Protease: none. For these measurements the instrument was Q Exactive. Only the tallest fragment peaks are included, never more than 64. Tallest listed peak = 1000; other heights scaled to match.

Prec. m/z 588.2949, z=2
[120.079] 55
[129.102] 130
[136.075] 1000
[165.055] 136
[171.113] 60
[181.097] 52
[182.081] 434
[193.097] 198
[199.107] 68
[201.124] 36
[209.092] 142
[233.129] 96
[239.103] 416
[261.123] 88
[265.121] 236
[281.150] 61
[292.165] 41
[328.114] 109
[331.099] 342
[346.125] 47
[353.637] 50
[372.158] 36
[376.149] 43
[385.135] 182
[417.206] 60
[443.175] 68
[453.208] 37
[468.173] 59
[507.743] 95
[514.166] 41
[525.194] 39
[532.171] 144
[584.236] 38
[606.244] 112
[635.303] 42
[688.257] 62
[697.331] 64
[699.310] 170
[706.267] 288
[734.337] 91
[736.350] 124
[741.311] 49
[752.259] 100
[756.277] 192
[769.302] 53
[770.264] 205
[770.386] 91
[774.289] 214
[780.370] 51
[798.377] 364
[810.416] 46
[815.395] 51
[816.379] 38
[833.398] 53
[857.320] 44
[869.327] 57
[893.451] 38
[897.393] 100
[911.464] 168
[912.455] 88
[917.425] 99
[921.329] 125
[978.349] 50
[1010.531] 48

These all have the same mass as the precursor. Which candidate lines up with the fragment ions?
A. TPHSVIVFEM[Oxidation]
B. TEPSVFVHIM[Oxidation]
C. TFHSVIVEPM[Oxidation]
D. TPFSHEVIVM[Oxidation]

TPFSHEVIVM[Oxidation], labeled D.

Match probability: 0.99
Identified fragments: Imm-F (120.08), a2 (171.11), b2-H2O (181.10), b2 (199.11), y2-CH4SO (201.12), y2 (265.12), b6 (699.31), a7 (770.39), b7-H2O (780.37), b7 (798.38), b8-H2O (893.45), b8 (911.46), b9 (1010.53)
Further peaks fit a co-eluting peptide: YPTEDYKVY/2 at m/z 589.28, with y1 (182.08), b2 (261.12), y2 (281.15), b5 (606.24), b6 (769.30), y6 (816.38), b7 (897.39), y7 (917.43)